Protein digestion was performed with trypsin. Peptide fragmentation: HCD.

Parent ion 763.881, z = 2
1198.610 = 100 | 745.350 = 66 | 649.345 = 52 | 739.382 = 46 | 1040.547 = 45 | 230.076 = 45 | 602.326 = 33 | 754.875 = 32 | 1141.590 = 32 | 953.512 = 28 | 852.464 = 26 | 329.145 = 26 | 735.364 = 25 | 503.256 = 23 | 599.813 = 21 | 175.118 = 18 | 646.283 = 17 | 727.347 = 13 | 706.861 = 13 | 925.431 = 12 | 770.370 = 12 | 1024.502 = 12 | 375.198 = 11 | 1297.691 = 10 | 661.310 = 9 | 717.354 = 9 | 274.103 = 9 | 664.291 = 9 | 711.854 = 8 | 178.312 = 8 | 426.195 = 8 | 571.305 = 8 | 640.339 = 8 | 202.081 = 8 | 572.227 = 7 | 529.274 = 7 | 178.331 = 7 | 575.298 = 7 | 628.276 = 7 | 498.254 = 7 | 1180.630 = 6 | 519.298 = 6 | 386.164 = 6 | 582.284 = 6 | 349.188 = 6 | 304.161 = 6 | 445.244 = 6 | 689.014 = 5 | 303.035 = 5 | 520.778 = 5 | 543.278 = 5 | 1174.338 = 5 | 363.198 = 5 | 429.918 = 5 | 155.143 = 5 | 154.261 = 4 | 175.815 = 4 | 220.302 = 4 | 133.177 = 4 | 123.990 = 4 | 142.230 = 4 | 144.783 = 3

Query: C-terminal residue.
Arginine, R.

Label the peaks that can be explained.
* 175.118 = y1
* 202.081 = a2
* 230.076 = b2
* 304.161 = y2
* 329.145 = b3
* 375.198 = y3
* 386.164 = b4
* 503.256 = y4
* 520.778 = y9(2+)
* 571.305 = y10(2+)
* 599.813 = y11(2+)
* 602.326 = y5
* 640.339 = y12-H2O(2+)
* 649.345 = y12(2+)
* 706.861 = y13(2+)
* 739.382 = y6
* 754.875 = prec-H2O(2+)
* 770.370 = b8-H2O
* 852.464 = y7
* 925.431 = b9
* 953.512 = y8
* 1024.502 = b10
* 1040.547 = y9
* 1141.590 = y10
* 1198.610 = y11
* 1297.691 = y12

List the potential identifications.
NDVGTSTLHVQAER (0.99)

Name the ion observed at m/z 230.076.
The peak at m/z 230.076 is b2: the first 2 residues (ND), charge 1+.